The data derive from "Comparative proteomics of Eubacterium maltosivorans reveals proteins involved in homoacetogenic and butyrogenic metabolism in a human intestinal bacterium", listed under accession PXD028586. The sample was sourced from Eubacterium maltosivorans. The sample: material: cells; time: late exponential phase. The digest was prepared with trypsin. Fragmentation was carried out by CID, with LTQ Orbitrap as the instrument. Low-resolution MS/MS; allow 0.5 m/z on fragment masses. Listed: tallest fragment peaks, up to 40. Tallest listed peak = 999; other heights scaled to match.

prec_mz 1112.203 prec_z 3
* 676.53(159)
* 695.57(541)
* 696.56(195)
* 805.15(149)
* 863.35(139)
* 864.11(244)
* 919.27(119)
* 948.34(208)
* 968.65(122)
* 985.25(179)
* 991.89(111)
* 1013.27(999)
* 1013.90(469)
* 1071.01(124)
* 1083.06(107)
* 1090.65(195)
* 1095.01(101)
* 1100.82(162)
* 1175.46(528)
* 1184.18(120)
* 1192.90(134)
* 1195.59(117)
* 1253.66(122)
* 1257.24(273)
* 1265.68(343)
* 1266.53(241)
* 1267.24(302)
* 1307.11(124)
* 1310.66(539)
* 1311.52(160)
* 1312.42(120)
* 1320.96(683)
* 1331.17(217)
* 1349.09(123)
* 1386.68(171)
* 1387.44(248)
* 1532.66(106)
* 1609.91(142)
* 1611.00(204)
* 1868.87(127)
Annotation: y6 695.57 | y9 1090.65 | y10 1253.66 | y14²⁺ 863.35 | y17²⁺ 1013.27 | y20²⁺ 1184.18 | y21²⁺ 1265.68 | y23²⁺ 1386.68 | y24³⁺ 948.34 | b8 968.65 | b10 1195.59 | b11 1310.66 | b14 1609.91 | b22²⁺ 1320.96 | y6+i 696.56 | b11+i 1311.52
What it could be: {"YAEEALKYNLDGLEPMEDYEEHPPKVVR": 0.90}
PTMs: none; Elemental formula: C149H224N36O49S; Theoretical neutral mass: 3333.5864 Da; Protein match: Ribosome hibernation promoting factor (raiA, A0A4P9CE77); Residues: 96-123; Precursor neutral mass: 3333.587 Da; Residues the ladder does not order: Y1-E4, L6-K7, N9-L10, G12-E14, P15-D18, E20-H22, P23-R28